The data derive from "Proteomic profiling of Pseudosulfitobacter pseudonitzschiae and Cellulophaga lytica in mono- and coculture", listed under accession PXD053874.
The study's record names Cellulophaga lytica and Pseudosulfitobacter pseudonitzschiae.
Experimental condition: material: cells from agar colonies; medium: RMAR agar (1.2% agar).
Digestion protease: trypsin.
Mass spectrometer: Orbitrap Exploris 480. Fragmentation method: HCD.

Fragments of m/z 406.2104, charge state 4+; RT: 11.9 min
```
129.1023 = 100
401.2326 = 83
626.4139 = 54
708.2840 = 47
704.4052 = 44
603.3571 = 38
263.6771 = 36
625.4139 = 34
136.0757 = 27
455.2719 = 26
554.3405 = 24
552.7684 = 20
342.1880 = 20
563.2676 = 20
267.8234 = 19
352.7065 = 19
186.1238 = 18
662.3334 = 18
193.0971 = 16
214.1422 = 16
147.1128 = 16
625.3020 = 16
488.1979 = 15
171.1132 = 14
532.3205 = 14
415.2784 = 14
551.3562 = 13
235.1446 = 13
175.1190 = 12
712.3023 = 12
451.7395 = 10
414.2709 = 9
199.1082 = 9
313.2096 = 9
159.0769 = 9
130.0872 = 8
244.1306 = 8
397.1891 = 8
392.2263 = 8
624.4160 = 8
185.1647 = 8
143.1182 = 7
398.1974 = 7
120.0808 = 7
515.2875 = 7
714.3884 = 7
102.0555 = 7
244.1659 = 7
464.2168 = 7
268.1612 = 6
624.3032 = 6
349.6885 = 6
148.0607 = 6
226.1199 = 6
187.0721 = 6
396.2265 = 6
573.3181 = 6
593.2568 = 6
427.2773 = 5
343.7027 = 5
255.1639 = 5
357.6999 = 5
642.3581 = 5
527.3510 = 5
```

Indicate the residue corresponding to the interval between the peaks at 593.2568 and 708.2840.
Delta = 115.0272; match: aspartate (D) (residue mass 115.0269).

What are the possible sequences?
GYKDEDLPTATQKR - 0.99

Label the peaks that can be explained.
y1 at 175.12; y4 at 532.32; y5 at 603.36; y6 at 704.41; y6^2+ at 352.71; y7^2+ at 401.23; y7^3+ at 267.82; y9^2+ at 515.29; b4 at 464.22; b5 at 593.26; b6 at 708.28; y6-H2O^2+ at 343.70; y7-H2O^2+ at 392.23; a2 at 193.10; internal-KDED at 488.20; imm(E) at 102.06; imm(Y) at 136.08

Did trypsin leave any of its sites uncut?
2, after K3 and K13.